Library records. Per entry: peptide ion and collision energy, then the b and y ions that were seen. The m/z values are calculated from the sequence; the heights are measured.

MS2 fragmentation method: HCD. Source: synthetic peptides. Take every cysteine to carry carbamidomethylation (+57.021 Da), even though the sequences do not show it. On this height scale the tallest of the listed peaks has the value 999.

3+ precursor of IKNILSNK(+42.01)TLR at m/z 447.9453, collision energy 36
175.1190 739 y1
242.1863 220 b2
280.1818 50 y4^2
288.2030 390 y2
356.2292 410 b3
389.2507 999 y3
469.3133 280 b4
559.3562 569 y4
582.3973 50 b5
614.8723 20 y10^2
673.3992 430 y5
760.4312 679 y6
873.5153 170 y7
986.5993 70 y8
1100.6422 40 y9

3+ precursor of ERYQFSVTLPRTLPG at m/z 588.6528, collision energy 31
173.0921 539 y2
286.1510 10 b2
289.1401 20 b4^2
320.6925 40 y6^2
362.6743 20 b5^2
406.1903 70 b6^2
449.2143 10 b3
455.7245 10 b7^2
506.2484 70 b8^2
543.3250 10 y5
577.2729 110 b4
640.3777 999 y6
689.3673 30 b11^2
724.3413 110 b5
739.9037 140 y13^2
753.4617 140 y7
796.4332 380 b13^2
811.3734 180 b6
854.5094 390 y8
910.4418 120 b7
953.5778 60 y9
1011.4894 100 b8
1040.6099 30 y10
1124.5735 20 b9

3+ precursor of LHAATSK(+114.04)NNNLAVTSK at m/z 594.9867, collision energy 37
147.1128 180 y1
234.1448 350 y2
251.1503 999 b2
322.1874 360 b3
335.1925 659 y3
393.2245 120 b4
434.2609 290 y4
469.2462 20 b8^2
494.2722 110 b5
505.2980 470 y5
581.3042 80 b6
583.2891 20 b10^2
618.3821 220 y6
732.4250 170 y7
823.4421 40 b7
846.4680 140 y8
937.4850 30 b8
960.5109 150 y9
1051.5280 20 b9

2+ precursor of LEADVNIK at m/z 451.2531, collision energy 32
147.1128 100 y1
243.1339 400 b2
260.1969 160 y2
314.1711 20 b3
374.2398 320 y3
473.3082 350 y4
588.3351 200 y5
642.3093 50 b6
659.3723 999 y6
788.4149 490 y7

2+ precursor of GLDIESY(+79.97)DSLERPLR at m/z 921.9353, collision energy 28
171.1128 70 b2
175.1190 210 y1
286.1397 390 b3
385.2558 370 y3
435.7614 280 y7^2
528.2664 70 b5
541.3569 210 y4
658.3057 430 y10^2
722.8270 90 y11^2
779.3691 999 y12^2
836.8826 460 y13^2
870.5156 579 y7
973.3550 80 b8
1315.6042 330 y10
1444.6469 250 y11
1458.6149 120 b12

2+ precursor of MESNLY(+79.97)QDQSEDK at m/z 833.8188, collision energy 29
147.1128 140 y1
261.0904 400 b2
262.1397 100 y2
348.1224 140 b3
462.1653 120 b4
478.2144 240 y4
575.2494 110 b5
603.2397 120 y9^2
606.2729 220 y5
703.7772 110 y11^2
721.2999 290 y6
818.2791 50 b6
849.3585 310 y7
1092.3882 999 y8
1205.4722 360 y9
1319.5151 200 y10
1406.5471 310 y11

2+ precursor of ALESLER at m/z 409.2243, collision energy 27
175.1190 120 y1
185.1284 230 b2
304.1616 60 y2
373.7058 20 y6^2
417.2456 50 y3
504.2776 400 y4
633.3203 999 y5
746.4043 40 y6

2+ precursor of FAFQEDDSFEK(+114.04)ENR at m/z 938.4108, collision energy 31
175.1190 210 y1
219.1128 909 b2
289.1619 400 y2
366.1812 270 b3
418.2045 490 y3
494.2398 140 b4
512.2463 30 y7^2
569.7598 30 y8^2
623.2824 100 b5
627.2733 30 y9^2
660.3423 609 y4
691.7946 60 y10^2
738.3093 230 b6
755.8239 120 y11^2
789.3849 519 y5
794.3336 20 b12^2
829.3581 300 y12^2
853.3363 50 b7
864.8766 70 y13^2
936.4534 470 y6
1023.4854 779 y7
1138.5123 559 y8
1253.5393 949 y9
1382.5819 999 y10
1510.6405 250 y11
1657.7089 90 y12

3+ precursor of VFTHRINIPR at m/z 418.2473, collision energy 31
175.1190 190 y1
247.1441 50 b2
272.1717 50 y2
384.7456 50 y6^2
453.2750 250 y7^2
499.2987 30 y4
503.7989 999 y8^2
539.8115 10 b9^2
577.3331 769 y9^2
612.3828 50 y5

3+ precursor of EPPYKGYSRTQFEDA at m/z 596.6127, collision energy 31
205.0819 999 y2
227.1026 40 b2
334.1245 40 y3
481.1929 20 y4
590.2933 90 b10^2
615.3137 80 b5
651.3097 50 y11^2
654.3226 70 b11^2
727.8568 150 b12^2
732.8413 30 y12^2
781.3677 220 y13^2
792.3781 60 b13^2
829.8941 10 y14^2
849.8915 40 b14^2
953.4323 20 y8
1173.5171 40 y10
1301.6121 10 y11

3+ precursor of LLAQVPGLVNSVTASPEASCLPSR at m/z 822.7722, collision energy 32
175.1190 120 y1
227.1754 290 b2
262.1510 30 y2
298.2125 70 b3
359.2037 270 y3
426.2711 180 b4
472.2878 60 y4
508.7451 300 y9^2
525.3395 290 b5
552.2611 70 y10^2
632.3185 100 y5
719.3505 160 y6
790.3876 250 y7
792.4978 100 b8
891.5662 80 b9
919.4302 120 y8
971.4886 90 y19^2
1016.4830 999 y9
1092.6411 50 b11
1103.5150 400 y10
1120.5706 30 y22^2
1174.5521 200 y11
1275.5997 290 y12
1374.6682 40 y13
1461.7002 30 y14
1575.7432 40 y15

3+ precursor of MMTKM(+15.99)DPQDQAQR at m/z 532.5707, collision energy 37
175.1190 340 y1
263.0883 120 b2
303.1775 130 y2
364.1359 30 b3
374.2146 320 y3
421.7094 220 y7^2
502.2732 699 y4
616.7880 90 y10^2
617.3002 879 y5
639.2663 20 b5
667.3119 130 y11^2
732.8322 30 y12^2
745.3588 250 y6
754.2932 160 b6
842.4115 999 y7
957.4385 200 y8
1104.4739 130 y9

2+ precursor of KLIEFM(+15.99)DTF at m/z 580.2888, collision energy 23
166.0863 799 y1
242.1863 80 b2
267.1339 200 y2
355.2704 400 b3
382.1609 80 y3
389.7120 50 b6^2
447.2255 80 b7^2
484.3130 290 b4
497.7493 999 b8^2
529.1963 130 y4
631.3813 230 b5
676.2647 170 y5
778.4167 290 b6
805.3073 120 y6
893.4437 350 b7
918.3914 50 y7
994.4914 879 b8

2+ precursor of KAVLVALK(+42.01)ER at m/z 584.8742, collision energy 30
175.1190 90 y1
200.1394 190 b2
299.2078 300 b3
304.1616 50 y2
412.2918 310 b4
474.2671 180 y3
511.3603 250 b5
582.3973 100 b6
587.3511 300 y4
658.3882 999 y5
695.4814 60 b7
757.4567 999 y6
865.5870 20 b8
870.5407 909 y7
969.6091 709 y8
994.6295 10 b9
1040.6462 659 y9